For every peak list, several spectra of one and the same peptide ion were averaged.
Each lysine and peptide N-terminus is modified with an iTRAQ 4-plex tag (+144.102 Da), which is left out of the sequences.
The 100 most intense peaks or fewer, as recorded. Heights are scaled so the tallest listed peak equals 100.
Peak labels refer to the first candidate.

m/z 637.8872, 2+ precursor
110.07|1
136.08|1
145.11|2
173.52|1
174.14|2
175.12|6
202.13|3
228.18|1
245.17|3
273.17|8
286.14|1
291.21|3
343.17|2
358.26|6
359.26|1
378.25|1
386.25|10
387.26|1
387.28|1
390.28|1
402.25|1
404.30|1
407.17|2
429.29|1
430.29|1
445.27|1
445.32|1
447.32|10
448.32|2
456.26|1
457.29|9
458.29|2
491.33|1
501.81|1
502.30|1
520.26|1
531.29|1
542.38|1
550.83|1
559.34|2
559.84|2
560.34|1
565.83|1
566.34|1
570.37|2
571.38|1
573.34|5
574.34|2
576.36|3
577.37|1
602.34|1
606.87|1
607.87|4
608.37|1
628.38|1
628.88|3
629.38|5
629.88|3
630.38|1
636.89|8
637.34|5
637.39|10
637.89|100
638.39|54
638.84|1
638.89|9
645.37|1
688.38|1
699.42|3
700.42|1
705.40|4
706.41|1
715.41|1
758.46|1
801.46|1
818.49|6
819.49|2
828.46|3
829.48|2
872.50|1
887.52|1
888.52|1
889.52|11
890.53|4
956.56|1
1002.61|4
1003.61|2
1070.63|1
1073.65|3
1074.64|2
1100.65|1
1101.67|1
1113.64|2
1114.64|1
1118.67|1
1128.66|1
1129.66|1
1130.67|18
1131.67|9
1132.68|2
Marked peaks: 175.12 is y1, 447.32 is y2, 576.36 is y3, 705.40 is y4, 818.49 is y5, 889.52 is y6, 445.27 is y6^2, 1002.61 is y7, 501.81 is y7^2, 1073.65 is y8, 202.13 is b1, 273.17 is b2, 386.25 is b3, 457.29 is b4, 570.37 is b5, 699.42 is b6, 828.46 is b7, 1100.65 is b8, 550.83 is b8^2, 430.29 is y2-17, 688.38 is y4-17, 801.46 is y5-17, 872.50 is y6-17, 174.14 is a1, 245.17 is a2, 358.26 is a3, 429.29 is a4, 542.38 is a5, 628.88 is parent-18^2, 629.38 is parent-17^2, 637.89 is parent^2, 402.25 is internal EK, 531.29 is internal EEK, 145.11 is tag ion, 359.26 is a3 M+1, 387.26 is b3 M+1, 448.32 is y2 M+1, 458.29 is b4 M+1, 502.30 is y7^2 M+1, 571.38 is b5 M+1, 577.37 is y3 M+1, 629.88 is parent-17^2 M+1, 630.38 is parent-17^2 M+2, 638.39 is parent^2 M+1, 638.89 is parent^2 M+2, 700.42 is b6 M+1, 706.41 is y4 M+1, 819.49 is y5 M+1, 890.53 is y6 M+1, 1003.61 is y7 M+1, 1074.64 is y8 M+1, 1101.67 is b8 M+1
Leading candidate: GALALEEKR [near certain]
Modified residues: only the fixed ones; Monoisotopic mass: 1273.7598 Da; Bond coverage: 8 of 8; Order taken from the database: none

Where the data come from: The biological source of the sample is Plasmodium falciparum. The data were collected using HCD fragmentation.